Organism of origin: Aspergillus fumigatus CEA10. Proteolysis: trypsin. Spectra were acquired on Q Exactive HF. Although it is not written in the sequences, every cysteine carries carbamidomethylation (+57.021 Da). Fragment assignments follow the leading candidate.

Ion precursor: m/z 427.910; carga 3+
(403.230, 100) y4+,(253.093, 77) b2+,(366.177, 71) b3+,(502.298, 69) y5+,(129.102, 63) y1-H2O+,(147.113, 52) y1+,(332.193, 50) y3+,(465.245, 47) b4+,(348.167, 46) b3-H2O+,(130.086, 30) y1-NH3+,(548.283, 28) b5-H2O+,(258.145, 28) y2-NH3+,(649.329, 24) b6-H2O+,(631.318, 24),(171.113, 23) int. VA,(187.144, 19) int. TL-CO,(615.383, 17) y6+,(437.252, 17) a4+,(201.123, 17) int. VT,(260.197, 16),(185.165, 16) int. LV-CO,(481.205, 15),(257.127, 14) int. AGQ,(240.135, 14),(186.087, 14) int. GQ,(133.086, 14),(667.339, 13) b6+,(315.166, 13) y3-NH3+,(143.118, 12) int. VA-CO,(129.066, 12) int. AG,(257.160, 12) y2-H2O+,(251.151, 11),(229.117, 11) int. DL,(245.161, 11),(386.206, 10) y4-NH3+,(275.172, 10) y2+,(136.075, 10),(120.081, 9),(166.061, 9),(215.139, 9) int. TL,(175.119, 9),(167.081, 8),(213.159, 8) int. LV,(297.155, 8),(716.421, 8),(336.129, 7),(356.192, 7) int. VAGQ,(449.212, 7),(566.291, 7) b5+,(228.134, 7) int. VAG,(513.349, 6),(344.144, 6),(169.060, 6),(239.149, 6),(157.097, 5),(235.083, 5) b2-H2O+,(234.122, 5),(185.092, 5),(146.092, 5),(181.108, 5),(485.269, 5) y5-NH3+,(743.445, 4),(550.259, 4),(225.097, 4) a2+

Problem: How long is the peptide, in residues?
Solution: Residues: 12.

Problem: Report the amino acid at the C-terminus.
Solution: Lysine, symbol K.

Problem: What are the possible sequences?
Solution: HDLVTTLVAGQK (prob. 99%)

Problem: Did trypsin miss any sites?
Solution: No.

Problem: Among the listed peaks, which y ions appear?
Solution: y1, y2, y3, y4, y5 and y6.

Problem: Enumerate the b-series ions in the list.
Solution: b2, b3, b4, b5 and b6.